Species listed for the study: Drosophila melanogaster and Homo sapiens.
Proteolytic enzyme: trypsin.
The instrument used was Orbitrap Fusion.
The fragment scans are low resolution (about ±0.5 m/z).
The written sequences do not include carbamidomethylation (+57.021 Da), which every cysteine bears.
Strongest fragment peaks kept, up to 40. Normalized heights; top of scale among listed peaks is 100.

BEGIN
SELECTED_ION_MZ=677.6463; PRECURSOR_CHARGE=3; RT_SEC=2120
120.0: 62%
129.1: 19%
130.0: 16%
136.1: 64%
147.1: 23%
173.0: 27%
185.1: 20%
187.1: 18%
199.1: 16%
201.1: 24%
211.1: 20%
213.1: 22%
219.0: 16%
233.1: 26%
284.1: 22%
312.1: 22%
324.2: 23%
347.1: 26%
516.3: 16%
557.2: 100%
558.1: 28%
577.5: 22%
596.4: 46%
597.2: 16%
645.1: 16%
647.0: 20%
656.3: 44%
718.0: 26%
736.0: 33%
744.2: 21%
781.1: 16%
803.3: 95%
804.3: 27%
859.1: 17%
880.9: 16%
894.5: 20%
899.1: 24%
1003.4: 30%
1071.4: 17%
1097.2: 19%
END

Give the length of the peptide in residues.
18 residues in total.

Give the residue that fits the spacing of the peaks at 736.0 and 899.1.
The distance between the peaks is 163.1, which fits the residue mass of tyrosine (Y), 163.1.

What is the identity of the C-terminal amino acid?
K, lysine.

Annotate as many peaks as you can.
[(147.1, "y1"), (347.1, "y3"), (557.2, "y5"), (656.3, "y6"), (803.3, "y7"), (1003.4, "y9"), (173.0, "b2"), (736.0, "b7"), (899.1, "b8"), (129.1, "y1-18"), (647.0, "b6-18"), (718.0, "b7-18"), (120.0, "Imm-F"), (136.1, "Imm-Y"), (804.3, "y7 isotope")]

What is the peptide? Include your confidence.
DGM[Oxidation]DDDAYESIFVPIISK (prob. 99%)

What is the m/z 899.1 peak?
The ion b8 gives the peak at m/z 899.1; it corresponds to the first 8 residues (DGMDDDAY), charge 1+.

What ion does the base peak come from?
Identity of m/z 557.2: y5 - the last 5 residues (PIISK), charge 1+.

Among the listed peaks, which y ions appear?
y1, y3, y5, y6, y7 and y9.

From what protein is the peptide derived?
Histone deacetylase HDAC1 (HDAC1, Q94517, Drosophila melanogaster), residues 228 to 245; the same sequence is also encoded elsewhere (other genes: 1).